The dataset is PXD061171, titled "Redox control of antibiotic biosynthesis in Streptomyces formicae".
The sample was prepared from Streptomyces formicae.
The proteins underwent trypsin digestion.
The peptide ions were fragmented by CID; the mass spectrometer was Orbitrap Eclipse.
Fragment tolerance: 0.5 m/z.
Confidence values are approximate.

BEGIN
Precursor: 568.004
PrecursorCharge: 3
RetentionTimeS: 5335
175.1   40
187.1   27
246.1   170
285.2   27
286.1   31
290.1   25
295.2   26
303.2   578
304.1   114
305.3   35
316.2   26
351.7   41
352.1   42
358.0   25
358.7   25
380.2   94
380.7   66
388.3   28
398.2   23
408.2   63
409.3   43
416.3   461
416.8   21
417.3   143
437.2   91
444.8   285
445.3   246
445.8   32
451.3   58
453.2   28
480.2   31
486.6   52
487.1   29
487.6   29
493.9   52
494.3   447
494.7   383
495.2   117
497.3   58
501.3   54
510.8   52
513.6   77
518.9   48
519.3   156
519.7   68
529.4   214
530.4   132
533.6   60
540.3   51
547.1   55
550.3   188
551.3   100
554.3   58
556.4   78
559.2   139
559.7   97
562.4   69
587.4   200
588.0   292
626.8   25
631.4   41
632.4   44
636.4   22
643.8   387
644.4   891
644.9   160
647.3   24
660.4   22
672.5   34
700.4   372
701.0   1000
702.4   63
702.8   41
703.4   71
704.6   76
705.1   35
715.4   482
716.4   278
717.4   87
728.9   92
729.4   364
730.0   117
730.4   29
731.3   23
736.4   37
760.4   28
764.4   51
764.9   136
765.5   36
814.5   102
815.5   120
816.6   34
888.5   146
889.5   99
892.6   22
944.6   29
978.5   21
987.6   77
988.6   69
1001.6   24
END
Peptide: (tmtpro)-VVAGAGEVWLIGAR
Certainty: 0.99
Calculated mass: 1700.9898 Da | Intensity explained: 43% | Bonds covered: 9 of 13 | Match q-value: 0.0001 | From protein: LigA protein (KY5_0093c, A0A291Q0D9) | Position in protein: 146-159
Annotation:
y1: 175.1
y2: 246.1
y3-H2O: 285.2
y3-NH3: 286.1
y3: 303.2
y4-H2O: 398.2
y4: 416.3
b7++: 444.8
b8++: 494.3
y5: 529.4
b9++: 587.4
b4: 631.4
b10++: 644.4
b11++: 700.4
b5: 702.4
y6: 715.4
y6 iso1: 716.4
b12++: 728.9
b13++: 764.9
y7: 814.5
b7: 888.5
b7 iso1: 889.5
b8: 987.6